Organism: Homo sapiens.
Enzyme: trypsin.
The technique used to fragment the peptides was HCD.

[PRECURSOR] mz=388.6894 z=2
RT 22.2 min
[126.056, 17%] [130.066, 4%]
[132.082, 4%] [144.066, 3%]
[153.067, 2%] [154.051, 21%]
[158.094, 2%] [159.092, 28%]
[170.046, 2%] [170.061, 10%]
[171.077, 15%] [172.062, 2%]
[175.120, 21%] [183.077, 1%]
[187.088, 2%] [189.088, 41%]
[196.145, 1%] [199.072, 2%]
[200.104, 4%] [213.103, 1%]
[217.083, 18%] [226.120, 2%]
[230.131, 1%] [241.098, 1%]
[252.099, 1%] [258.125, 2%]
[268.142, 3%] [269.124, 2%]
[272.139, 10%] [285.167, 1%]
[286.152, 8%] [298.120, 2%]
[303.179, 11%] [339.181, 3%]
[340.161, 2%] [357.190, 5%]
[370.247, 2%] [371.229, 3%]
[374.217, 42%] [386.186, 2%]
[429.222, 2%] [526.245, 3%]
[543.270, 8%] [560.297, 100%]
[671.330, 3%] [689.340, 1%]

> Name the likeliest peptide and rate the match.
SEWAQR
Reliability: confident, 99%

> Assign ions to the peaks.
175.120 y1 | 303.179 y2 | 374.217 y3 | 560.297 y4 | 689.340 y5 | 217.083 b2 | 158.094 y1-NH3 | 285.167 y2-H2O | 286.152 y2-NH3 | 357.190 y3-NH3 | 543.270 y4-NH3 | 272.139 y4-NH3++ | 671.330 y5-H2O | 199.072 b2-H2O | 189.088 a2 | 200.104 int. AQ | 230.131 int. WA-CO | 258.125 int. WA | 386.186 int. WAQ | 159.092 imm W

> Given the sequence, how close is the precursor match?
The deviation from the calculated m/z of 388.6879 is +3.8 ppm.